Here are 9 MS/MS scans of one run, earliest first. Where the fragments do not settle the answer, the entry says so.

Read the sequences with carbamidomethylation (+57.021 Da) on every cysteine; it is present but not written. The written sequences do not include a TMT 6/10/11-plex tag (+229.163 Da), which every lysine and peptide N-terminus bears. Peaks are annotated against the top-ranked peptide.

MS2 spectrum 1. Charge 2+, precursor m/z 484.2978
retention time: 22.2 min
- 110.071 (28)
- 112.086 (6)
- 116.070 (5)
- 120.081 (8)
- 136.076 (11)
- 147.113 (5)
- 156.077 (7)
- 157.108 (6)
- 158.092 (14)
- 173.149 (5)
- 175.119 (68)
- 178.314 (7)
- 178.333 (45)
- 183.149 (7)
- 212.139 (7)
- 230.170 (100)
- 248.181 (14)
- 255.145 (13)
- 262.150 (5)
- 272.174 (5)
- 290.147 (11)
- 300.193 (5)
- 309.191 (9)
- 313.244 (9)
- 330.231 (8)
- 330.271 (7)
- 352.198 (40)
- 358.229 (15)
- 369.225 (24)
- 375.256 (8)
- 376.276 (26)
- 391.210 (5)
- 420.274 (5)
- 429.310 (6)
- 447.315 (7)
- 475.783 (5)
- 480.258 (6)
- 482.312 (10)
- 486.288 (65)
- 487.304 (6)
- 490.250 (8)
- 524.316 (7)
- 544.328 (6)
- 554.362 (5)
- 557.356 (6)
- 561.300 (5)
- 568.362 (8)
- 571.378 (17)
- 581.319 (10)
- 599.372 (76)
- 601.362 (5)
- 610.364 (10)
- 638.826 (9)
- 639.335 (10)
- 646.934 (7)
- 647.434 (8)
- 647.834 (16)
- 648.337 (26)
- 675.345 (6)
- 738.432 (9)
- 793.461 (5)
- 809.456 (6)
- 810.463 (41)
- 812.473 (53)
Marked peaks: no assignments
Shortlist: unknown

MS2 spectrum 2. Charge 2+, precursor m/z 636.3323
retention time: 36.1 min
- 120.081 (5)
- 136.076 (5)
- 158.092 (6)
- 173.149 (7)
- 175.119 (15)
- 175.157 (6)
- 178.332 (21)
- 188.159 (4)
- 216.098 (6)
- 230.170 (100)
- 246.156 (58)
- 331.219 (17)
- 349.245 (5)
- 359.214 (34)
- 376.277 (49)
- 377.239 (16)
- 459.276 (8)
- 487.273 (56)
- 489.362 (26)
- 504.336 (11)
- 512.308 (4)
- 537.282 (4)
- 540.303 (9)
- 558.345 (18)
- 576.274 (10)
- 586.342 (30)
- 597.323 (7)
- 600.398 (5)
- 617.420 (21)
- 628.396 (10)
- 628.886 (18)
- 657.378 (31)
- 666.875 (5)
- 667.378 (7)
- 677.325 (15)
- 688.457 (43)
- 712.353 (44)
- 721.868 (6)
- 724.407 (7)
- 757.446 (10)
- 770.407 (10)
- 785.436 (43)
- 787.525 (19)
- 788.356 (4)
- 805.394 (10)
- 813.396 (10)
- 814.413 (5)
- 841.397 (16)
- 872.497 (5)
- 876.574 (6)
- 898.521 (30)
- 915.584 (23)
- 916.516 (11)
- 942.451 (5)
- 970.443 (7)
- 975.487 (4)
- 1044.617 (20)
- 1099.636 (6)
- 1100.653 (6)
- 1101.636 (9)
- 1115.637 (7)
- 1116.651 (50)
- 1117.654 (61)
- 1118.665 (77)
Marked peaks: no assignments
Shortlist: none found

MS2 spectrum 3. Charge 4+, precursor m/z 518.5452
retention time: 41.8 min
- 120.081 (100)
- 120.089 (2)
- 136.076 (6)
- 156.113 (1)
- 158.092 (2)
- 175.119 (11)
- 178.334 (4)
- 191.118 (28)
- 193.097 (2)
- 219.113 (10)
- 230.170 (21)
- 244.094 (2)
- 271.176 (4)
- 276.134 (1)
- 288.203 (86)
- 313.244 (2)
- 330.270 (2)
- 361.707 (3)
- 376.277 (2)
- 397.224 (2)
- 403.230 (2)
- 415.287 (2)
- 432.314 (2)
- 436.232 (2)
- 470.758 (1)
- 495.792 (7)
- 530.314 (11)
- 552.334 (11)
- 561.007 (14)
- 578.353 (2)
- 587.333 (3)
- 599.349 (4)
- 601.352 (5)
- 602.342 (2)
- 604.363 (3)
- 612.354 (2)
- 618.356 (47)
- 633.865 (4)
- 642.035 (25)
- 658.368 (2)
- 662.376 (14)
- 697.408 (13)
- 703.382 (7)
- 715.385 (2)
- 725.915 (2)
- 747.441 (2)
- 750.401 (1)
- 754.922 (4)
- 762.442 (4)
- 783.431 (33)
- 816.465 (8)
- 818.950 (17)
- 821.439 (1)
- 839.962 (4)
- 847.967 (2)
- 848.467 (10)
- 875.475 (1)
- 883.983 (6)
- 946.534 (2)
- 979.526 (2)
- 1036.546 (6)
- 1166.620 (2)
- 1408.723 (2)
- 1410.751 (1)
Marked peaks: no assignments
Shortlist: no reliable match

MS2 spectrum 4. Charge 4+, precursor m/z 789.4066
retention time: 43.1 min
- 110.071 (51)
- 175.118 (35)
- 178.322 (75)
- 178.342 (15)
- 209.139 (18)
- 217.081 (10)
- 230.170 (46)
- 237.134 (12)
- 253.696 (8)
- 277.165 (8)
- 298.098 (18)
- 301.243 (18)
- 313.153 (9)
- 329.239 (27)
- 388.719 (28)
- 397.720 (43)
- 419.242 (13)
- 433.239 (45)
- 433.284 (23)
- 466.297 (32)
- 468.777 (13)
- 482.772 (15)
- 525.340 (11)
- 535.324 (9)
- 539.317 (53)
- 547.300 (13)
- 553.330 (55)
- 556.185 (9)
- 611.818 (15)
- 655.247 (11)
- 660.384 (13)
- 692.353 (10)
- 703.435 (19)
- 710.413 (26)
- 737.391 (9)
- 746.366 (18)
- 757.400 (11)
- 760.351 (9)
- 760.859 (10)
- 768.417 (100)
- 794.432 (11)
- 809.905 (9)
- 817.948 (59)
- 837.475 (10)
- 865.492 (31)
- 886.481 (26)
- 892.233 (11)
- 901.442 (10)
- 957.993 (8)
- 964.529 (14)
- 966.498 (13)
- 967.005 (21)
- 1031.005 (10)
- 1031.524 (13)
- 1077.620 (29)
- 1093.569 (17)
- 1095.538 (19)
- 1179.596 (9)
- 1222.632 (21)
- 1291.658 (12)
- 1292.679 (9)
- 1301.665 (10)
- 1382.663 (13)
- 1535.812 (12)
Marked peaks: no assignments
Shortlist: unassigned
Part of the spectrum fits: VHSPSGAVEECHVSELEPDKYAVR [z=4] - y1 175.118, b2 466.297, b3 553.330, b6 794.432, y7 1077.620, b10 1222.632, b11 1382.663

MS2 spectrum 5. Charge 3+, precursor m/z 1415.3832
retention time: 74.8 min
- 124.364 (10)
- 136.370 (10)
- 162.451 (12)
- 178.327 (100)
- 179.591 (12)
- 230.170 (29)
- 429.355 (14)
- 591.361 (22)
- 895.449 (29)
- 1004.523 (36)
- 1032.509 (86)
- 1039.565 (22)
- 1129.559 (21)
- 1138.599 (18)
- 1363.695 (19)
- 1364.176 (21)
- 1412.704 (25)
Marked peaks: no assignments
Shortlist: unassigned

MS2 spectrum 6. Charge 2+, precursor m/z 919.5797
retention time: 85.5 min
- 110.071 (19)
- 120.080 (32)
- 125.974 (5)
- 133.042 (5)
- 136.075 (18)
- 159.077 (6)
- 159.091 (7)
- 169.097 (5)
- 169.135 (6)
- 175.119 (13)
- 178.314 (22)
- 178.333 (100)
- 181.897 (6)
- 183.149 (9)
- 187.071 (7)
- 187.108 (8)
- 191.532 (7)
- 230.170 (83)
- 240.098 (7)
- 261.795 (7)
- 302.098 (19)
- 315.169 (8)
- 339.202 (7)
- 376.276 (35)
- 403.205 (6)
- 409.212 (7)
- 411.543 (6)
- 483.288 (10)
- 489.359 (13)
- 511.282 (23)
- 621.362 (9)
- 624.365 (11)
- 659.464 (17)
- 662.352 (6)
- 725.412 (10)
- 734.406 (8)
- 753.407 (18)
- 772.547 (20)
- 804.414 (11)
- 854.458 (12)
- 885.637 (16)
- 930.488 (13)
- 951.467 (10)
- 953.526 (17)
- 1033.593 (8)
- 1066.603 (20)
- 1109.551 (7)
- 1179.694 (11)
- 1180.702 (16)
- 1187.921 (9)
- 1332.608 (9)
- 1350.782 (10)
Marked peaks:
y1	376.276
y2	489.359
y4	659.464
y5	772.547
b5	1066.603
b6	1179.694
immonium C(cam)	133.042
immonium Y	136.075
tag ion	230.170
b6 13C	1180.702
Shortlist:
  KYGVCLIGLK (medium)

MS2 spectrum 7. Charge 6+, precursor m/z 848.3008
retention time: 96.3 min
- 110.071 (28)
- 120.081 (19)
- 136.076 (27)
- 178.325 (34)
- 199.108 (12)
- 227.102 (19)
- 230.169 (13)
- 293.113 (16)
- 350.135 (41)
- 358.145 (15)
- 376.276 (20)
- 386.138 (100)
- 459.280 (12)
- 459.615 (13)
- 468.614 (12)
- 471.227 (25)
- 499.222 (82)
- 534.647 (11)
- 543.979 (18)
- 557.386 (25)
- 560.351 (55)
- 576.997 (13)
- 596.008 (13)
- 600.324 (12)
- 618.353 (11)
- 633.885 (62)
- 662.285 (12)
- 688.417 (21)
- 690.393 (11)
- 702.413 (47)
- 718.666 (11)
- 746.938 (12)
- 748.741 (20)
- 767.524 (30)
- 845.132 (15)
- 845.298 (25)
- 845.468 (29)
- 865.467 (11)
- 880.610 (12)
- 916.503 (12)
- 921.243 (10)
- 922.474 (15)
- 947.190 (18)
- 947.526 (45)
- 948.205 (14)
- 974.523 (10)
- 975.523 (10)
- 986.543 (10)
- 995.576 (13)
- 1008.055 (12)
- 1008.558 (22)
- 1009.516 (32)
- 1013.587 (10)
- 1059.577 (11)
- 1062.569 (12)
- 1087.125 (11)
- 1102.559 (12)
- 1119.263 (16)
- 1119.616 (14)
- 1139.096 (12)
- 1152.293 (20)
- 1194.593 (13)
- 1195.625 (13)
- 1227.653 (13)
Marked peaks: no assignments
Shortlist: no reliable match

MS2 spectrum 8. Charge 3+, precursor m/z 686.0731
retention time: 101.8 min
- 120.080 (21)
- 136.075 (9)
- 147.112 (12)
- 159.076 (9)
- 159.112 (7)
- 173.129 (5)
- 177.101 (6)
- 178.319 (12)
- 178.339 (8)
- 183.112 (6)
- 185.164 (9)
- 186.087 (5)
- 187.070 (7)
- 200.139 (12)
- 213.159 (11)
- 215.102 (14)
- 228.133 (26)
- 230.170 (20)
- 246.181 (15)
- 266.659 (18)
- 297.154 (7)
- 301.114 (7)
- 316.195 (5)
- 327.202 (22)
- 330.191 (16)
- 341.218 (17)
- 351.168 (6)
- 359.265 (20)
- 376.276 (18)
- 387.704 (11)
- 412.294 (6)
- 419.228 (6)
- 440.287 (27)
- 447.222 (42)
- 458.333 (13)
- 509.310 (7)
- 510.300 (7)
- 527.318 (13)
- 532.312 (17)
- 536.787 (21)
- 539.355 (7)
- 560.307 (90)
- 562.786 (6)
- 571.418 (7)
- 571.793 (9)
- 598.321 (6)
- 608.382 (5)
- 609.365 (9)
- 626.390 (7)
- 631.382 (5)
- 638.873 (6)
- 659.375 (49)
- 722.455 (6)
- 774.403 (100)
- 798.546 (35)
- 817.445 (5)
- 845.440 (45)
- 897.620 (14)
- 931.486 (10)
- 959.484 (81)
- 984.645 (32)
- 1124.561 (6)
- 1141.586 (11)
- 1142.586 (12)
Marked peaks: no assignments
Shortlist: unknown

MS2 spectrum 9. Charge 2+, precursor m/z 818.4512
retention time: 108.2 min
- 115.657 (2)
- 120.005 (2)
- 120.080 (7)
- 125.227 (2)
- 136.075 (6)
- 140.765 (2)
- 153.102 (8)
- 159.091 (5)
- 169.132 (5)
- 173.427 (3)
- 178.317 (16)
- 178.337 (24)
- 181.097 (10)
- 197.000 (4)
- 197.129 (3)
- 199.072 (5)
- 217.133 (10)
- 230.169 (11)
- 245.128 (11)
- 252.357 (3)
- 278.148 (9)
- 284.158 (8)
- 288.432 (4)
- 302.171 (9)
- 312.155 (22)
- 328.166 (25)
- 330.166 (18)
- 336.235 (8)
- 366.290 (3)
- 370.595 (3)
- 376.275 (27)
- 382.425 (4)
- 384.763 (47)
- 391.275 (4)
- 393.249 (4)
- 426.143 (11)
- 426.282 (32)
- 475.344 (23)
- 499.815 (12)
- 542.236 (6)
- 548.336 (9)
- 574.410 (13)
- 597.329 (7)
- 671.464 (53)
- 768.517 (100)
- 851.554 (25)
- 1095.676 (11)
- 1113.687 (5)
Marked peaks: no assignments
Shortlist: no confident match

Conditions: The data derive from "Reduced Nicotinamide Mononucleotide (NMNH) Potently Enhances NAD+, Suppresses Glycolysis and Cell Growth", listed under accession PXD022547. The sample was obtained from Homo sapiens. Protein cleavage by trypsin. MS/MS on Orbitrap Fusion Lumos, fragmentation by HCD.